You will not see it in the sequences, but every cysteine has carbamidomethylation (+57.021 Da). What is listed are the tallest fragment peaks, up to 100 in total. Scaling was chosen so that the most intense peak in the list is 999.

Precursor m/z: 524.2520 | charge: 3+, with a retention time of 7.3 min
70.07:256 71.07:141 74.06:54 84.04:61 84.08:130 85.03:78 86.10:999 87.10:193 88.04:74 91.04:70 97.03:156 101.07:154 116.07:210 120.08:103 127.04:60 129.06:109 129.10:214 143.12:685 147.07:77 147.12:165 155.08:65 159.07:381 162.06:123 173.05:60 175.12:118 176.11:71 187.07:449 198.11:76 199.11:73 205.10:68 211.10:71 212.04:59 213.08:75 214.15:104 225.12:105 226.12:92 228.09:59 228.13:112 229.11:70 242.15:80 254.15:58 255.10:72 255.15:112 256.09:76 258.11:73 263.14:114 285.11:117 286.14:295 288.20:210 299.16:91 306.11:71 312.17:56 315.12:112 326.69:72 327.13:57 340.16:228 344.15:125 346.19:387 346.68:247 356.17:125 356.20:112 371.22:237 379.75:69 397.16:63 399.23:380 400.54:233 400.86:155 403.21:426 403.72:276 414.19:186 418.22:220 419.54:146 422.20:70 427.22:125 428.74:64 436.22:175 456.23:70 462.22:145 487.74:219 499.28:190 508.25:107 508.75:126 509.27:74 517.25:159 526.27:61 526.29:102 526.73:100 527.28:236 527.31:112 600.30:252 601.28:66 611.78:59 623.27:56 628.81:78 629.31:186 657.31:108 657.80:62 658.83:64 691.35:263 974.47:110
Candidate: DAAGGPGAPADPGRPAGH (0.75)
Ion assignments: 691.35 y7, 346.19 y7^2, 974.47 y10, 487.74 y10^2, 600.30 y13^2, 628.81 y14^2, 657.31 y15^2, 462.22 y16^3, 187.07 b2, 258.11 b3, 315.12 b4, 88.04 a1, 159.07 a2, 70.07 imm. P

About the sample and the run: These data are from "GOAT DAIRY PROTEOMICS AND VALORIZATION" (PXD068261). Organism(s): Capra hircus. The proteins underwent trypsin digestion.